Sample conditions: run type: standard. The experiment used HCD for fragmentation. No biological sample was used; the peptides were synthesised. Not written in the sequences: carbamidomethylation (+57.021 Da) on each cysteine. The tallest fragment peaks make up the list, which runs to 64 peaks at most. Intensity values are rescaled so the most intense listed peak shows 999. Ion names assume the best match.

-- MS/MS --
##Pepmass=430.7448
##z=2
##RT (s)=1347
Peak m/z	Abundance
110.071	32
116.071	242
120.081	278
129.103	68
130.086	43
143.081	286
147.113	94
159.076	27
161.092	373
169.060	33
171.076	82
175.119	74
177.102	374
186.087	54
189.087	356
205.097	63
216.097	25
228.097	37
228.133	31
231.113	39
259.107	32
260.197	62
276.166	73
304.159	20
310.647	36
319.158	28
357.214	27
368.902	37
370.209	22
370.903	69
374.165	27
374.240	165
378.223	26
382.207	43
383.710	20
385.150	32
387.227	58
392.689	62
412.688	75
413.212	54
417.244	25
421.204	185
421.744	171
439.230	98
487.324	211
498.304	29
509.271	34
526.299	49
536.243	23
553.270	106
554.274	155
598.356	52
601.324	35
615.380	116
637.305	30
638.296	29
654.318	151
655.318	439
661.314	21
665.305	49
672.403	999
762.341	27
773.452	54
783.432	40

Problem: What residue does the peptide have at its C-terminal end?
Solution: It is lysine (K).

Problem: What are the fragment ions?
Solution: 129.103 (y1-H2O) | 130.086 (y1-NH3) | 147.113 (y1) | 159.076 (int(TG)) | 161.092 (a2) | 171.076 (b2-H2O) | 186.087 (int(GQ)) | 189.087 (b2) | 228.097 (b3-H2O) | 228.133 (int(IN)) | 260.197 (y2) | 357.214 (y3-NH3) | 374.165 (b4) | 374.240 (y3) | 378.223 (y7-H2O(2+)) | 387.227 (y7(2+)) | 413.212 (int(GQIN)) | 421.744 (precursor-H2O(2+)) | 487.324 (y4) | 598.356 (y5-NH3) | 615.380 (y5) | 672.403 (y6) | 773.452 (y7)

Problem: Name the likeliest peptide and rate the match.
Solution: STGQINLK
P(correct): 99%
Other candidates: none